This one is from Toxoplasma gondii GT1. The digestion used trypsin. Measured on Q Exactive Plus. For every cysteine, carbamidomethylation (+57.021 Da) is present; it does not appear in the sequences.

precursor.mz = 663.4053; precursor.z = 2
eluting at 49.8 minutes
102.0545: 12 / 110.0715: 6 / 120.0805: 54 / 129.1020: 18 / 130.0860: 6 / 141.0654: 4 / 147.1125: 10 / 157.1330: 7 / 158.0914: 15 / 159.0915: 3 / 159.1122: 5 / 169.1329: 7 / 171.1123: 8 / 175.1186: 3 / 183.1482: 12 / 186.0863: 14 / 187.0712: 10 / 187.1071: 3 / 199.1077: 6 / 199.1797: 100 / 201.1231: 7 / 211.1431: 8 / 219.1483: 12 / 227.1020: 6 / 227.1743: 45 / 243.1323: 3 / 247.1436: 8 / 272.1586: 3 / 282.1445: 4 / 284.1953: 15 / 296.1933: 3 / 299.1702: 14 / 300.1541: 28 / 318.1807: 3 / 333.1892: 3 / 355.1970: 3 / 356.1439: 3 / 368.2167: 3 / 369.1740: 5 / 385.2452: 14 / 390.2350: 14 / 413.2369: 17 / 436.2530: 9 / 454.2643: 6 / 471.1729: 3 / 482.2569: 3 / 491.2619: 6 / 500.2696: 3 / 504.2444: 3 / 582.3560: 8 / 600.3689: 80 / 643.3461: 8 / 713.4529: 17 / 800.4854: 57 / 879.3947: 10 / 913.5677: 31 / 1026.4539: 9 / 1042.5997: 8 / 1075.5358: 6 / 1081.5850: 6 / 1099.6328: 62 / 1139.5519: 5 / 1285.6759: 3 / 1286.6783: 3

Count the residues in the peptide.
Residues: 13.

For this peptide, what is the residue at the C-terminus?
K, that is, lysine.

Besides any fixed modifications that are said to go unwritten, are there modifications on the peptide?
No, none.

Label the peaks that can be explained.
102.0545 Imm-E | 129.1020 y1-H2O | 130.0860 y1-NH3 | 147.1125 y1 | 159.1122 internal-SV-CO | 171.1123 internal-LG | 183.1482 internal-LP-CO | 187.0712 internal-GE | 187.1071 internal-SV | 199.1797 a2 | 201.1231 internal-IS | 211.1431 internal-LP | 227.1743 b2 | 243.1323 internal-EI | 282.1445 internal-LGE-H2O | 284.1953 b3 | 300.1541 internal-LGE | 355.1970 internal-PLGS | 385.2452 a4 | 390.2350 y4 | 413.2369 b4 | 454.2643 internal-PLGSV | 582.3560 y6-H2O | 600.3689 y6 | 713.4529 y7 | 800.4854 y8 | 913.5677 y9 | 1042.5997 y10 | 1099.6328 y11

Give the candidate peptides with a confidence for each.
LLGEISLPLGSVK (confidence 0.99)

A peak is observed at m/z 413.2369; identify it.
The ion b4 gives the peak at m/z 413.2369; it corresponds to the first 4 residues (LLGE), charge 1+.

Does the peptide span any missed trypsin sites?
Zero missed sites.

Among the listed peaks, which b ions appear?
b2, b3 and b4.

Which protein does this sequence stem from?
Prolyl endopeptidase (TGGT1_286120, S7W343), residues 479 to 491.